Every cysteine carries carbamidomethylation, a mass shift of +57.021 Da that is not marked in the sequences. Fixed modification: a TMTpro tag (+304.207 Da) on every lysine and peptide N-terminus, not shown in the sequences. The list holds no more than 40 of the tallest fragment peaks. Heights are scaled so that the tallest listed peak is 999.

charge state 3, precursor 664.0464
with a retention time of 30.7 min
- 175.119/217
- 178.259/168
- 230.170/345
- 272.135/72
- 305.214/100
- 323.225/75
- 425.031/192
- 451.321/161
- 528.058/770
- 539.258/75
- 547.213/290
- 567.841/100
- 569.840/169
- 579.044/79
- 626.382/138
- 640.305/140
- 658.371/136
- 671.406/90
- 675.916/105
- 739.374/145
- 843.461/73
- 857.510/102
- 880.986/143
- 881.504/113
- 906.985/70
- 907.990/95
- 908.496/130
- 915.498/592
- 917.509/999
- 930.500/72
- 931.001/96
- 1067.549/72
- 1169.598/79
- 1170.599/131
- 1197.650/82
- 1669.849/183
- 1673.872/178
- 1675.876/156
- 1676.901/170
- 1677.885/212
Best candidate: GEKNTIVTSYNR
Match confidence: secure
Mods: only the fixed ones
Intensity explained: 19%
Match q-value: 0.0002
Protein: Aconitate hydratase, mitochondrial (Aco2, Q99KI0)
Protein positions: 463-474
Fragment assignments:
- 175.119/217 "y1"
- 178.259/168 "?"
- 230.170/345 "?"
- 272.135/72 "y2-NH3"
- 305.214/100 "intact tag"
- 323.225/75 "?"
- 425.031/192 "?"
- 451.321/161 "?"
- 528.058/770 "?"
- 539.258/75 "y4"
- 547.213/290 "?"
- 567.841/100 "?"
- 569.840/169 "b5++"
- 579.044/79 "?"
- 626.382/138 "b6++"
- 640.305/140 "y5"
- 658.371/136 "p-NH3+++"
- 671.406/90 "?"
- 675.916/105 "b7++"
- 739.374/145 "y6"
- 843.461/73 "?"
- 857.510/102 "?"
- 880.986/143 "?"
- 881.504/113 "?"
- 906.985/70 "?"
- 907.990/95 "?"
- 908.496/130 "?"
- 915.498/592 "?"
- 917.509/999 "?"
- 930.500/72 "?"
- 931.001/96 "?"
- 1067.549/72 "y9"
- 1169.598/79 "?"
- 1170.599/131 "?"
- 1197.650/82 "?"
- 1669.849/183 "?"
- 1673.872/178 "?"
- 1675.876/156 "?"
- 1676.901/170 "?"
- 1677.885/212 "?"

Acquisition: Material from Mus musculus was analysed. Conditions of this sample: material: heart. The sample was digested using trypsin. Setup: Orbitrap Fusion Lumos, HCD.